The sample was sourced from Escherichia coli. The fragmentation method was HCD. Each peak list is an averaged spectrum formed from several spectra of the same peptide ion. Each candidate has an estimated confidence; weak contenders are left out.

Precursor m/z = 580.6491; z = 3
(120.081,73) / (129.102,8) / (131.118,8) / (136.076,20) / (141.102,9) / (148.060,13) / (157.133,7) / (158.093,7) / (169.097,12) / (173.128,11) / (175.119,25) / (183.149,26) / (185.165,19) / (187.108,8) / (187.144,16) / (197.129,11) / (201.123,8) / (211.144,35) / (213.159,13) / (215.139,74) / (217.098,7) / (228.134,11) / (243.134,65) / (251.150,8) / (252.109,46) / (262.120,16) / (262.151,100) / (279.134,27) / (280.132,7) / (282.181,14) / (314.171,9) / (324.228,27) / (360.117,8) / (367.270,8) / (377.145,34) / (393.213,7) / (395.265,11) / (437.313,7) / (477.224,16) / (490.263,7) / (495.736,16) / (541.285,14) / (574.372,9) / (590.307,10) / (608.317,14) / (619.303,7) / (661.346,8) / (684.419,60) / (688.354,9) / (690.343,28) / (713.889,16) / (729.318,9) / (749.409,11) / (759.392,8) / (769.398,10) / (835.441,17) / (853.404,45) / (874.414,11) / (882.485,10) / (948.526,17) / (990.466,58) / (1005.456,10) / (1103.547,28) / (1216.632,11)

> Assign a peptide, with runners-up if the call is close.
IEAPLLLHYAELDSR
Match probability: 99%

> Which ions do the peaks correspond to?
175.12 = y_1; 262.15 = y_2; 490.26 = y_4; 619.30 = y_5; 690.34 = y_6; 853.40 = y_7; 990.47 = y_8; 495.74 = y_8 2+; 1103.55 = y_9; 1216.63 = y_10; 713.89 = y_12 2+; 749.41 = y_13 2+; 243.13 = b_2; 314.17 = b_3; 158.09 = y_1-NH3; 393.21 = b_4-H2O; 215.14 = a_2; 141.10 = internal-AP-CO; 169.10 = internal-AP; 183.15 = internal-PL-CO; 211.14 = internal-PL; 251.15 = internal-LH; 282.18 = internal-APL; 324.23 = internal-PLL; 395.27 = internal-APLL; 437.31 = internal-PLLL; 574.37 = internal-PLLLH; 136.08 = Y immonium

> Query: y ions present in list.
y1, y2, y4, y5, y6, y7, y8, y9, y10, y12 and y13.

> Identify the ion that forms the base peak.
At m/z 262.151 the ion is y_2, which denotes the last 2 residues (SR), charge 1+.

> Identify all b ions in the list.
b2 and b3.

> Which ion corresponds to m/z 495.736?
The m/z 495.736 peak is y_8 2+, meaning the last 8 residues (HYAELDSR), charge 2+.